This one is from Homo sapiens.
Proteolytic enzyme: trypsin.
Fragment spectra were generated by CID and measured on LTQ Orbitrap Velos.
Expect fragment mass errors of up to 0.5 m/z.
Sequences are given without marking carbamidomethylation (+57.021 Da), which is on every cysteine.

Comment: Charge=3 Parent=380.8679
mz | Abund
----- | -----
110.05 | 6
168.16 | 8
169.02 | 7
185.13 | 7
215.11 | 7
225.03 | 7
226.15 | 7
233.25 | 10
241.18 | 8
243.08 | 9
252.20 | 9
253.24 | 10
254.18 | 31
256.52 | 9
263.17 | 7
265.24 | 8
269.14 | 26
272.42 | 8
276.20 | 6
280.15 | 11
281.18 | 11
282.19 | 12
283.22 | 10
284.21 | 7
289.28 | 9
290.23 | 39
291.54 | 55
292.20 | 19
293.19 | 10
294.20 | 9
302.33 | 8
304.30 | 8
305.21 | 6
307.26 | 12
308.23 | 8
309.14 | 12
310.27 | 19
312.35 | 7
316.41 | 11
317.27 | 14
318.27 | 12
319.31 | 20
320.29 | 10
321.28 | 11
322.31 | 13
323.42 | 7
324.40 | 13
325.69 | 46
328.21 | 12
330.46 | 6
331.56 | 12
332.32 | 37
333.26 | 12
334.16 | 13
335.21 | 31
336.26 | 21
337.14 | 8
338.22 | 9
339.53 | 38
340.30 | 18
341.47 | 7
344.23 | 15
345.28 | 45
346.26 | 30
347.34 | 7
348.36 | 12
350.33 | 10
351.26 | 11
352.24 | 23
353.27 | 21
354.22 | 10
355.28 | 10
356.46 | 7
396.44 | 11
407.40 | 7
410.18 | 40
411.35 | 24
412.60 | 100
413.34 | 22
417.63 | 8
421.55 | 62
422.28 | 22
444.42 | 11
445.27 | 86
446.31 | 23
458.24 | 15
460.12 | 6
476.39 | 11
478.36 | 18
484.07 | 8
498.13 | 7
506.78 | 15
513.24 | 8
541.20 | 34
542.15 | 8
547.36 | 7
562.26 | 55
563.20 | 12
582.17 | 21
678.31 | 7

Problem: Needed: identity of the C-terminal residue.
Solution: R, that is, arginine.

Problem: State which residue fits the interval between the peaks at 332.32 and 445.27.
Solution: For a gap of 112.95, the match is leucine or isoleucine (L/I), with residue mass 113.08.

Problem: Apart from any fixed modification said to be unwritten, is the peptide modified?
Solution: Yes, the peptide has a heavy SILAC label on R9.

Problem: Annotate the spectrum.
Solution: y1+ +R[+10.0083] at 185.13, y2+ +F at 332.32, y3+ +L at 445.27, y4++ +H at 291.54, y6++ +EM at 421.55, y7++ +I at 478.36, y8++ +G at 506.78, b5++ at 280.15, b3-H2O+ at 281.18, b6-H2O+ at 678.31, immonium H at 110.05, y3+ iso1 at 446.31

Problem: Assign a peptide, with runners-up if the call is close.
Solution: QGIEMHLFR[+10.0083] (very strong)

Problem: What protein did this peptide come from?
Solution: Beta-2-syntrophin (SNTB2, Q13425), residues 410 to 418.

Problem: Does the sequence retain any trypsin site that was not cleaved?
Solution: No missed cleavages.